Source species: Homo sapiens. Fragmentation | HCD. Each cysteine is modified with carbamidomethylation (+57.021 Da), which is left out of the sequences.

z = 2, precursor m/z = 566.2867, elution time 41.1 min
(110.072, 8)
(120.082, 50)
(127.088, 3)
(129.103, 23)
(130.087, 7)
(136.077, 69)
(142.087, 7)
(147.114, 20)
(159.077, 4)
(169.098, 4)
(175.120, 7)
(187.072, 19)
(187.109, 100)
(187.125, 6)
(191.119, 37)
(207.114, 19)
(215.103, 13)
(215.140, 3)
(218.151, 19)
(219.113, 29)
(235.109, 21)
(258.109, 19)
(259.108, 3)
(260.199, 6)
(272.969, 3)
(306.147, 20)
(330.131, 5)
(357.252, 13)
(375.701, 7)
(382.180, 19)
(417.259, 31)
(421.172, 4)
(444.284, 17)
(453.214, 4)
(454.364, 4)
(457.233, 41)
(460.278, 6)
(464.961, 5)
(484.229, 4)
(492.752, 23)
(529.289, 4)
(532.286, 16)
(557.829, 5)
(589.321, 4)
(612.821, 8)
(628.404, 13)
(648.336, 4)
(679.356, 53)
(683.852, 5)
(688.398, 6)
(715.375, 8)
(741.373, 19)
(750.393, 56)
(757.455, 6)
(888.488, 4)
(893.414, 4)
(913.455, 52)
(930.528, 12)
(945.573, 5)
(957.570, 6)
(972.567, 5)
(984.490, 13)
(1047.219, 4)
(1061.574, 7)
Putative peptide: FAYAFDKNR - secure, 99%
Calculated monoisotopic mass: 1130.5509 Da; Share of listed intensity explained: 56%; Protein: Zinc finger MYND domain-containing protein 19 (ZMYND19, Q96E35); Neutral mass: 1130.559 Da
Marked peaks:
(110.072, 8) (?)
(120.082, 50) (imm F)
(127.088, 3) (?)
(129.103, 23) (?)
(130.087, 7) (?)
(136.077, 69) (imm Y)
(142.087, 7) (?)
(147.114, 20) (?)
(159.077, 4) (?)
(169.098, 4) (?)
(175.120, 7) (y1)
(187.072, 19) (?)
(187.109, 100) (?)
(187.125, 6) (?)
(191.119, 37) (a2)
(207.114, 19) (int AY-CO)
(215.103, 13) (?)
(215.140, 3) (?)
(218.151, 19) (?)
(219.113, 29) (b2)
(235.109, 21) (int AY)
(258.109, 19) (?)
(259.108, 3) (?)
(260.199, 6) (?)
(272.969, 3) (?)
(306.147, 20) (int AYA)
(330.131, 5) (?)
(357.252, 13) (?)
(375.701, 7) (y6++)
(382.180, 19) (b3)
(417.259, 31) (y3)
(421.172, 4) (?)
(444.284, 17) (?)
(453.214, 4) (b4)
(454.364, 4) (?)
(457.233, 41) (y7++)
(460.278, 6) (?)
(464.961, 5) (?)
(484.229, 4) (?)
(492.752, 23) (y8++)
(529.289, 4) (?)
(532.286, 16) (y4)
(557.829, 5) (?)
(589.321, 4) (?)
(612.821, 8) (?)
(628.404, 13) (?)
(648.336, 4) (?)
(679.356, 53) (y5)
(683.852, 5) (?)
(688.398, 6) (?)
(715.375, 8) (?)
(741.373, 19) (?)
(750.393, 56) (y6)
(757.455, 6) (?)
(888.488, 4) (?)
(893.414, 4) (?)
(913.455, 52) (y7)
(930.528, 12) (?)
(945.573, 5) (?)
(957.570, 6) (?)
(972.567, 5) (?)
(984.490, 13) (y8)
(1047.219, 4) (?)
(1061.574, 7) (?)